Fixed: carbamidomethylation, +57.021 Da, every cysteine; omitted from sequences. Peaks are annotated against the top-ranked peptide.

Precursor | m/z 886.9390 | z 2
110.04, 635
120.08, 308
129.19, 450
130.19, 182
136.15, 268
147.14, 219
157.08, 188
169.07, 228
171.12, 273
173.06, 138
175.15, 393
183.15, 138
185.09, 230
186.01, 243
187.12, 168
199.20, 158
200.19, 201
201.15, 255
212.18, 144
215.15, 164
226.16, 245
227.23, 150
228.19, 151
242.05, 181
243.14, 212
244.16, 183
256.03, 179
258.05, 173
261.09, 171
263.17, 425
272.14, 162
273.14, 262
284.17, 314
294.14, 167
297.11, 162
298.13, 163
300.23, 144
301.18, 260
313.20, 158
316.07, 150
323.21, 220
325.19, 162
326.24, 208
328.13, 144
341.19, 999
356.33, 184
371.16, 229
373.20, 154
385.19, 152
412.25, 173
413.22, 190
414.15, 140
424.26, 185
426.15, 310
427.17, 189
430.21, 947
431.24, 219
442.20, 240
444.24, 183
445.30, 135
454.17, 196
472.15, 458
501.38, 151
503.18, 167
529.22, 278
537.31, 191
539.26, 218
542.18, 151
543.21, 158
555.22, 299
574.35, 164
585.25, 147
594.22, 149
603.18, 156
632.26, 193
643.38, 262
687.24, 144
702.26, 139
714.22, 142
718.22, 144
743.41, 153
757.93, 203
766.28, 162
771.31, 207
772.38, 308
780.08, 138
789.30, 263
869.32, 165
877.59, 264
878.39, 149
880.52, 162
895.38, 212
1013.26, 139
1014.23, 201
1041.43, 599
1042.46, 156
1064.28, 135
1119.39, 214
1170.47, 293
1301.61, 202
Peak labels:
175.15,y1 +R
430.21,y4 +PSA
529.22,y5 +V
643.38,y6 +N
772.38,y7 +E
1041.43,y10 +GVL
1170.47,y11 +E
1301.61,y12 +M
171.12,b2 +[+42.0106]-AG
284.17,b3 +L
341.19,b4 +G
472.15,b5 +M
603.18,b6 +M
789.30,b8 +EG
157.08,y1-18
412.25,y4-18
413.22,y4-17
323.21,b4-18
454.17,b5-18
585.25,b6-18
714.22,b7-18
771.31,b8-18
313.20,a4
444.24,a5
431.24,y4 M+1
1042.46,y10 M+1
Possible sequences:
* [+42.0106]-AGLGMMEGVLENVPSAR: 0.85
Modifications: acetylation on the N-terminus | Chemical formula: C74H125N21O25S2 | Theoretical neutral mass: 1771.8597 Da | Error: +2.1 ppm | Bonds covered: 12 of 16 | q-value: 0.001 | Measured neutral mass: 1771.863 Da

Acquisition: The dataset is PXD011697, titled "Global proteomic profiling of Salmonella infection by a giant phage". The sample derives from Salmonella phage SPN3US. Sample conditions: material: cells; medium: M9CA medium with glucose. Digestion of the proteins employed trypsin. Tandem mass spectra were obtained on Orbitrap Fusion Lumos. Fragment m/z values are accurate only to about 0.5.